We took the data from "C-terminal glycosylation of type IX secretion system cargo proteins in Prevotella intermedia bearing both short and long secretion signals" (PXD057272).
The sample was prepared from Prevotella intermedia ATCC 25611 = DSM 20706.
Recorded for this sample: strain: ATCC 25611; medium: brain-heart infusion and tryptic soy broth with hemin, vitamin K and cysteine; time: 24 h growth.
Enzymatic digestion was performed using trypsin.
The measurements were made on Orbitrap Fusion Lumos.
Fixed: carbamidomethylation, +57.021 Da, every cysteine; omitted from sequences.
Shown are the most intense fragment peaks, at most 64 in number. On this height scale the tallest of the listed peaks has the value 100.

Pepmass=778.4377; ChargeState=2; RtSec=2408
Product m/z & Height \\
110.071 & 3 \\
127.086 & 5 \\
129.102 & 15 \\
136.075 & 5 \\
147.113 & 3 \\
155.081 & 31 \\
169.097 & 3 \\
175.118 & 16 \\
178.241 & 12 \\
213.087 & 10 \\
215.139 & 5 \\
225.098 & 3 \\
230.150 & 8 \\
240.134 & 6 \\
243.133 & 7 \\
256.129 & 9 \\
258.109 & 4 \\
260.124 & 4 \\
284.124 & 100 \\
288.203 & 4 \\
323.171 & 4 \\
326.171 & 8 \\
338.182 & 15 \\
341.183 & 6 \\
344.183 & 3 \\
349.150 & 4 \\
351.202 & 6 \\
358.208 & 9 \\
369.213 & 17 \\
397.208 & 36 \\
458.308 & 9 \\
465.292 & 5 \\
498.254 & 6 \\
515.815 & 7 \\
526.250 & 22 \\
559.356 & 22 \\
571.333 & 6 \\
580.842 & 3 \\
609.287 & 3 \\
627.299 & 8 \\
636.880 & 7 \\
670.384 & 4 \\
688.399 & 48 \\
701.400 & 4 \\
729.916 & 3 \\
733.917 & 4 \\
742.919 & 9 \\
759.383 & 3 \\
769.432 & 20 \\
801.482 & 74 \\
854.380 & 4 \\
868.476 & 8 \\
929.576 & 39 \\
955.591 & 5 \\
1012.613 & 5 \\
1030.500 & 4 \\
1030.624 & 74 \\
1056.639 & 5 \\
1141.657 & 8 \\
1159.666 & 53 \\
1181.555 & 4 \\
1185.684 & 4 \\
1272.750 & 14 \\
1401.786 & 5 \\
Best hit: [Delta:H(2)C(2)]-AGELETKIETGLLR
Chance of being right: 0.85
Not ruled out: none
Monoisotopic mass: 1554.8617 Da; Mass error: -0.6 ppm; Bond coverage: 12 of 13; Order not shown by the fragments: G11-L12
Marked peaks:
127.09 a2
155.08 b2
175.12 y1
215.14 int(EL-28)
230.15 int(TK)
243.13 int(EL)
256.13 a3
284.12 b3
288.20 y2
326.17 int(LET-18)
344.18 int(LET)
369.21 a4
397.21 b4
458.31 y4
465.29 y8^2
498.25 a5
515.82 y9^2
526.25 b5
559.36 y5
571.33 y10-18^2
609.29 b6-18
627.30 b6
636.88 y11^2
670.38 y6-18
688.40 y6
701.40 y12^2
729.92 y13^2
769.43 p-18^2
801.48 y7
868.48 b8
929.58 y8
1012.61 y9-18
1030.62 y9
1141.66 y10-18
1159.67 y10
1272.75 y11
1401.79 y12